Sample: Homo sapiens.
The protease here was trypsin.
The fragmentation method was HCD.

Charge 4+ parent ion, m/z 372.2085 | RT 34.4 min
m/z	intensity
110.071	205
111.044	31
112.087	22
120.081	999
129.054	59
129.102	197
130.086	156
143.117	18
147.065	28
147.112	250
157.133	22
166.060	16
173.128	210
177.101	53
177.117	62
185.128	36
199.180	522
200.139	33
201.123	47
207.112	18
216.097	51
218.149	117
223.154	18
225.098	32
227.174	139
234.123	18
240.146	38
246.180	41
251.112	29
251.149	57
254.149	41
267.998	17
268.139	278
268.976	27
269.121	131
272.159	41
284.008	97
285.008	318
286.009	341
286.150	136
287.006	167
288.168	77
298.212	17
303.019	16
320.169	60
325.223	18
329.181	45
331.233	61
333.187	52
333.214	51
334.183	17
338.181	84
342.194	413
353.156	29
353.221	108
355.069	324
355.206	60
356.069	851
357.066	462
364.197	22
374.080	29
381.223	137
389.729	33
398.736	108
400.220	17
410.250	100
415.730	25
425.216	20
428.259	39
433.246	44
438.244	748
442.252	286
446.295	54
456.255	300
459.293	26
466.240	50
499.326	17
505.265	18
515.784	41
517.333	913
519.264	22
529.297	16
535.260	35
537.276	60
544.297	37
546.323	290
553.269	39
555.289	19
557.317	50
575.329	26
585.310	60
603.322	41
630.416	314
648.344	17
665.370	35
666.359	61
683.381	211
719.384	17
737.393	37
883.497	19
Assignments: 110.07 H immonium, 112.09 R-NH3 immonium, 120.08 F immonium, 129.10 y1-H2O, 130.09 y1-NH3, 147.11 y1, 157.13 internal LA-CO, 185.13 internal LA, 200.14 y2-H2O, 201.12 y2-NH3, 216.10 internal SQ, 218.15 y2, 223.15 internal LH-CO, 225.10 internal HS, 251.15 internal LH, 268.14 b2-H2O, 269.12 b2-NH3, 286.15 b2, 320.17 internal SLH-H2O, 329.18 internal SQL, 331.23 y3, 333.19 y6-H2O²⁺, 338.18 internal SLH, 342.19 y6²⁺, 353.16 internal HSQ, 381.22 b3-H2O, 389.73 y7-H2O²⁺, 398.74 y7²⁺, 400.22 internal SQLA, 425.22 internal SLHS, 428.26 a4, 433.25 y8-H2O²⁺, 438.24 b4-H2O, 442.25 y8²⁺, 456.26 b4, 459.29 y4, 466.24 internal LHSQ, 505.27 b9-H2O²⁺, 515.78 y9²⁺, 529.30 y5-NH3, 544.30 y10²⁺, 546.32 y5, 575.33 a5, 585.31 b5-H2O, 603.32 b5, 665.37 y6-H2O, 666.36 y6-NH3, 683.38 y6, 883.50 y8
Putative peptide: ERLGFSLHSQLAK
Estimated confidence: 0.99
Modifications: none
Monoisotopic mass: 1484.8100 Da
Organism: Homo sapiens
Observed mass: 1484.805 Da
Order taken from the database: E1-R2